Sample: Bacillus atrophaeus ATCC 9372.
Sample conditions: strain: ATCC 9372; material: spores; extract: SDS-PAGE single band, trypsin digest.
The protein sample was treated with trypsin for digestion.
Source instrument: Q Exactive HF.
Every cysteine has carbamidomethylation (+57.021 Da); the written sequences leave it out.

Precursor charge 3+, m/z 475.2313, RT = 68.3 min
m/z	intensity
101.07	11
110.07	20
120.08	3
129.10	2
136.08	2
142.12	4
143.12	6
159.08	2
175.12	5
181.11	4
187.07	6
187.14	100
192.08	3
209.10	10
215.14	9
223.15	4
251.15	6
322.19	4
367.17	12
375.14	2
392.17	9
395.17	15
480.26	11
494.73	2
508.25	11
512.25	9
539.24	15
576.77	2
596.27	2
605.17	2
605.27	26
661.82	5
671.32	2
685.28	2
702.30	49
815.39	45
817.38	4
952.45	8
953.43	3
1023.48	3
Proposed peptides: {"TLGEAHLYFGCR": "99%"}
Chemical formula: C63H94N18O18S; Theoretical neutral mass: 1422.6714 Da; Protein's organism: Bacillus atrophaeus; Order not shown by the fragments: G10-C11
Labelled peaks: immonium H at 110.07, immonium F at 120.08, immonium Y at 136.08, int. GE-CO at 159.08, y1 at 175.12, int. AH-CO at 181.11, int. GE at 187.07, a2 at 187.14, int. AH at 209.10, b2 at 215.14, int. HL-CO at 223.15, int. HL at 251.15, int. AHL at 322.19, y3-NH3 at 375.14, y3 at 392.17, int. GEAH at 395.17, y8 2+ at 512.25, y4 at 539.24, y9 2+ at 576.77, y10-H2O 2+ at 596.27, y10 2+ at 605.27, y11 2+ at 661.82, y5-NH3 at 685.28, y5 at 702.30, y6 at 815.39, y7 at 952.45, y8 at 1023.48